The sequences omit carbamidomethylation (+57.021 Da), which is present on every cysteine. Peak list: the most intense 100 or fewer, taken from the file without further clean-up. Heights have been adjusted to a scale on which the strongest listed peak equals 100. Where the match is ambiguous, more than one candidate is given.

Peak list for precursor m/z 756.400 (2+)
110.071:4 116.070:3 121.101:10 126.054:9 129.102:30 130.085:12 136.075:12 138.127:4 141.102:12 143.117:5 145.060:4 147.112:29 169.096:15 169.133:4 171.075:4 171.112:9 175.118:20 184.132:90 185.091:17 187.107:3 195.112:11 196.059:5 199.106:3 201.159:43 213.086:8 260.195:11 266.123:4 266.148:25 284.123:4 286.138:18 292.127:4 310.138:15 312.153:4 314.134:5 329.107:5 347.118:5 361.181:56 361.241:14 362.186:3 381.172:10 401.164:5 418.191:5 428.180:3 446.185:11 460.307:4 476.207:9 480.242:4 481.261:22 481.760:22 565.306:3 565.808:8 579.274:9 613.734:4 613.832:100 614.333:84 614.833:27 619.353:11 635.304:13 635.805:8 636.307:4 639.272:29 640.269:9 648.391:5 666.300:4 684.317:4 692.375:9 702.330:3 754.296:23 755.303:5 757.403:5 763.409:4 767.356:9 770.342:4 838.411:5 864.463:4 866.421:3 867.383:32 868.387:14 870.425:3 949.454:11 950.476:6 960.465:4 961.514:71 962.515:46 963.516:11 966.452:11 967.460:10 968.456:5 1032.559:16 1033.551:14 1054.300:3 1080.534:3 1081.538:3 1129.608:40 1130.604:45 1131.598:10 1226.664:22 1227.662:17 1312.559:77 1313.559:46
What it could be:
- VADPPAPTDSTVTLK: 0.99
Theoretical neutral mass: 1510.7879 Da
Bonds covered: 12 of 14
Protein: Heme-binding protein 2 (MEDL_12342, A0A8S3QLT2)
Taxon: Mytilus edulis
Fragment assignments:
ion	m/z
y1	147.112
y2	260.195
y3	361.241
y4	460.307
y6	648.391
y7	763.409
y8	864.463
y9	961.514
y9++	481.261
y10	1032.559
y11	1129.608
y11++	565.306
y12	1226.664
y12++	613.832
b2	171.112
b3	286.138
b5	480.242
y1-H2O	129.102
y1-NH3	130.085
a2	143.117
int PPA	266.148
int ADP	284.123
int DPP	310.138
int PTD	314.134
int ADPP	381.172
int PTDS	401.164
int PPAPTD	579.274
y9++ iso1	481.760
y12++ iso1	614.333
y12++ iso2	614.833
y9 iso1	962.515
y9 iso2	963.516
y11 iso1	1130.604
y12 iso1	1227.662

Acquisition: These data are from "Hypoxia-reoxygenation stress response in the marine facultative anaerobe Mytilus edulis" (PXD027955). This one is from Mytilus edulis. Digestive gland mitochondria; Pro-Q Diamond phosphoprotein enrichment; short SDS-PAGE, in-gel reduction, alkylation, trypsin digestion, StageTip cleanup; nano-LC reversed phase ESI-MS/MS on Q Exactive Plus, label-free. The sample: material: digestive gland mitochondria; extract: phosphoprotein enrichment; treatment: hypoxia-reoxygenation (10 min anoxia, 15 min reoxygenation). The sample was digested using trypsin.